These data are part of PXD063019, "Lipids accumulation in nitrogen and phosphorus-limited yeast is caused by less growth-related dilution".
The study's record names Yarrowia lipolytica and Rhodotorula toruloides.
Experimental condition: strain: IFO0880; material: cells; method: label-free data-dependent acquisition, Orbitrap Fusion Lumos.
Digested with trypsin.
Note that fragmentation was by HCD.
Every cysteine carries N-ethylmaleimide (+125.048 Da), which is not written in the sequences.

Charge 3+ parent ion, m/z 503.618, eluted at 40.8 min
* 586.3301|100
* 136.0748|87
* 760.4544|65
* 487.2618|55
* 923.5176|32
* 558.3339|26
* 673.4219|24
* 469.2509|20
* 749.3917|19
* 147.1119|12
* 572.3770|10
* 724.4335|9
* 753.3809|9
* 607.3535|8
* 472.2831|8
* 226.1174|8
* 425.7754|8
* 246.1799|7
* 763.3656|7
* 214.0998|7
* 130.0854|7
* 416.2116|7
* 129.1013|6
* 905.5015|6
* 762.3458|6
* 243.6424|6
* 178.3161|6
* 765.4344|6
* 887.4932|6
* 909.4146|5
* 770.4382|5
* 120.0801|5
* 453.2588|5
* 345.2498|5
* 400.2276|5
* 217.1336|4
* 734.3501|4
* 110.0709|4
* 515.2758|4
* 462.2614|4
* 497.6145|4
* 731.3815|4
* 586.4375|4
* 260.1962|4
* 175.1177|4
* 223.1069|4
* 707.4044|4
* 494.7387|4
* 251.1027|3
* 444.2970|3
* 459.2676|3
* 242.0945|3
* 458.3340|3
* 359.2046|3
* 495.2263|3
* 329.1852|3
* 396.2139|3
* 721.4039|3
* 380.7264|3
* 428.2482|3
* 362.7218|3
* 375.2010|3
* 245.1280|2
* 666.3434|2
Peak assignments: y1 at 147.1119; y2 at 246.1799; y3 at 345.2498; y4 at 458.3340; y5 at 572.3770; y6 at 673.4219; y7 at 760.4544; y7^2 at 380.7264; y8 at 923.5176; y8^2 at 462.2614; b4 at 400.2276; b5 at 487.2618; b6 at 586.3301; b7 at 749.3917; b7^2 at 375.2010; y1-H2O at 129.1013; y1-NH3 at 130.0854; y8-H2O at 905.5015; y8-H2O^2 at 453.2588; b2-NH3^2 at 120.0801; b5-H2O at 469.2509; b7-H2O at 731.3815; a5 at 459.2676; a6 at 558.3339; p-H2O^3 at 497.6145; YS-CO internal at 223.1069; YS internal at 251.1027; STNL internal at 416.2116; TNLV internal at 428.2482; immonium Y at 136.0748
Likeliest peptide: RVSGSVYSTNLVVK
Certainty: 99%
PTMs: none | Elemental formula: C66H113N19O21 | Theoretical neutral mass: 1507.8358 Da | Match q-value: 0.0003 | Observed mass: 1507.832 Da | Order taken from the database: R1-G4